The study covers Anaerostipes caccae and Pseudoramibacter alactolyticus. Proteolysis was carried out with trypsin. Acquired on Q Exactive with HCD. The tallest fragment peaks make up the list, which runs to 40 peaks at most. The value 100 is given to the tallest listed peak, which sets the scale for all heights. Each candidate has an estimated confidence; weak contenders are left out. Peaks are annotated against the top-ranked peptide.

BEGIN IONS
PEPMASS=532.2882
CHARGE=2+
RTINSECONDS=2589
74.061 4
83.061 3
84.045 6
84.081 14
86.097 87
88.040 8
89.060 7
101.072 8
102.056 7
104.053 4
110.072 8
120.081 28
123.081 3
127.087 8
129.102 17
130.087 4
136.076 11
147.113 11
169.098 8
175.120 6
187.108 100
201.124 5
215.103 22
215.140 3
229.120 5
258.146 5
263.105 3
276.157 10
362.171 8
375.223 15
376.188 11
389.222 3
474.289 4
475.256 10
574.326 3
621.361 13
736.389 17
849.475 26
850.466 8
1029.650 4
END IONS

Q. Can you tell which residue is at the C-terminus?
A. Lysine, K.

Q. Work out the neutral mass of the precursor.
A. (m/z − 1.00728) × 2 = 1062.562 Da.

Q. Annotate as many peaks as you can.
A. 147.113 y1 +K, 276.157 y2 +E, 375.223 y3 +V, 474.289 y4 +V, 621.361 y5 +F, 736.389 y6 +D, 849.475 y7 +L, 215.103 b2 +DV, 129.102 y1-H2O, 130.087 y1-NH3, 258.146 y2-H2O, 88.040 a1, 187.108 a2, 201.124 int LD-CO, 229.120 int LD, 263.105 int DF, 362.171 int DFV, 376.188 int LDF, 475.256 int VLDF, 84.045 imm. E-H2O, 84.081 imm. K-NH3, 86.097 imm. L/I, 102.056 imm. E, 120.081 imm. F

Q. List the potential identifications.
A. DVLDFVVEK, 99%